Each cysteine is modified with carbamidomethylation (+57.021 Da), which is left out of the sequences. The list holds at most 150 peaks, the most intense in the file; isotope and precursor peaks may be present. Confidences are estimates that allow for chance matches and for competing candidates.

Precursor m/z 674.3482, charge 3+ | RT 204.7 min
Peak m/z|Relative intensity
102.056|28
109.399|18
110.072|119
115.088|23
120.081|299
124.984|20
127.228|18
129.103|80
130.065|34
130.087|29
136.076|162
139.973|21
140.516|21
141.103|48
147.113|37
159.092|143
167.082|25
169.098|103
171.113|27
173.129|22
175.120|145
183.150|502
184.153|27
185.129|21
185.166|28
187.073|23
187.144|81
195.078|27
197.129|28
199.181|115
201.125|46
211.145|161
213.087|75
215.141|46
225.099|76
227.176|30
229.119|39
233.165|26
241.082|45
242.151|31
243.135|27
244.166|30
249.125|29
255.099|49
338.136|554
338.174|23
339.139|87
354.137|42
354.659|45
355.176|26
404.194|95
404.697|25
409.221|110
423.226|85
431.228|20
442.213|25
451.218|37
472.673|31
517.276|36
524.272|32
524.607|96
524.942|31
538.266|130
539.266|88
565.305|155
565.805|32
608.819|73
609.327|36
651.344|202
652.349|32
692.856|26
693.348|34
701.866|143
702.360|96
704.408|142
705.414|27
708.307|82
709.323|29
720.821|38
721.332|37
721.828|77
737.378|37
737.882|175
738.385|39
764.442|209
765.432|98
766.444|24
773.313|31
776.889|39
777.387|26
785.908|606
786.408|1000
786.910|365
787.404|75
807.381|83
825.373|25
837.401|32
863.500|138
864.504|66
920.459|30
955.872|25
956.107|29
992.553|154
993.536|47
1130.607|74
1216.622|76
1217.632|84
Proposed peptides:
1) [-17.0265]-QEPLPAWSHEVILESFR	99%
Mods: cyclisation to pyroglutamate on the N-terminus | Mass error: +8.6 ppm | Protein match: Protein ABHD15 (ABHD15, Q6UXT9) | Taxon: Homo sapiens | Stretches of unproven order: Q1-E2, S15-F16
Marked peaks:
E immonium 102.056
H immonium 110.072
F immonium 120.081
internal PA-CO 141.103
W immonium 159.092
internal PA 169.098
y1 175.120
internal PL-CO 183.150
internal PL-CO iso1 184.153
internal IL-CO 199.181
internal EV-CO 201.125
internal PL 211.145
a2 213.087
internal LE-CO 215.141
internal SH 225.099
internal IL 227.176
internal EV 229.119
b2 241.082
internal LE 243.135
b3 338.136
b3 iso1 339.139
internal PAW 355.176
y3 409.221
a4 423.226
internal PAWS 442.213
b4 451.218
y4 538.266
y4 iso1 539.266
y9++ 565.305
y9++ iso1 565.805
y10++ 608.819
y10++ iso1 609.327
y5 651.344
internal PLPAWS 652.349
y11-H2O++ 692.856
y11-NH3++ 693.348
y11++ 701.866
internal PAWSHE 708.307
y12++ 737.378
y6 764.442
y13-H2O++ 776.889
y13-H2O++ iso1 777.387
y13++ 785.908
y13++ iso1 786.408
y13++ iso2 786.910
y7 863.500
y7 iso1 864.504
y8 992.553
y10 1216.622
y10 iso1 1217.632

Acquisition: This one is from Homo sapiens. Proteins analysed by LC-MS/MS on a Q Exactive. Sample conditions: method: Q Exactive, LC-MS/MS. For digestion, trypsin was used. Tandem mass spectra were obtained by HCD.